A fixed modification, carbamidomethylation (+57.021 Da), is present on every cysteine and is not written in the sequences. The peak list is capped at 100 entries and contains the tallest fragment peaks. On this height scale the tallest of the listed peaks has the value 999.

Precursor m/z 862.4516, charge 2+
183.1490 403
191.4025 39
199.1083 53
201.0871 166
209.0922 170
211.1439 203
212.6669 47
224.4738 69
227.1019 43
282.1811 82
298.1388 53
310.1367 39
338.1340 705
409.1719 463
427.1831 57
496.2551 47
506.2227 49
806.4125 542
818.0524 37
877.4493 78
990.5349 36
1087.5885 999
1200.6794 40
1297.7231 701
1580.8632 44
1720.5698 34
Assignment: EPEAPLPLAPAAASFSR
Chance of being right: 0.99
Other candidates: n/a
Mass error: -3.2 ppm
Matched intensity: 94%
Protein: RFX-type winged-helix domain-containing protein (BJF96_g1402, A0A2J8E2X3)
Neutral mass: 1722.889 Da
What each peak is: 1087.5885 (y11) | 338.1340 (b3-H2O) | 1297.7231 (y13) | 806.4125 (y8) | 409.1719 (b4-H2O) | 183.1490 (int PL-CO) | 211.1439 (int PL) | 209.0922 (b2-H2O) | 201.0871 (int EA) | 282.1811 (int APL) | 877.4493 (y9) | 427.1831 (b4) | 199.1083 (a2) | 298.1388 (int PEA) | 506.2227 (b5-H2O) | 496.2551 (y4) | 227.1019 (b2) | 1200.6794 (y12) | 990.5349 (y10)

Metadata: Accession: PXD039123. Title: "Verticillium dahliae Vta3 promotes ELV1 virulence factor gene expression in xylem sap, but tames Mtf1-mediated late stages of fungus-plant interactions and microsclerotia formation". Species: Verticillium dahliae JR2. Mycelium grown 5 days in potato dextrose medium; protein extraction, GFP-Trap agarose pull-down, chloroform-methanol extraction, trypsin digest with RapiGest, StageTip cleanup; nanoLC-MS/MS on Q Exactive HF (HCD), MaxQuant/Perseus label-free analysis. Recorded for this sample: strain: JR2; material: mycelium; medium: potato dextrose medium; time: 5 days growth; extract: GFP-Trap pull-down eluate. Enzyme: trypsin. Instrument used: Q Exactive HF. Where isotope peaks gave a fragment's charge, it was converted to its singly charged m/z.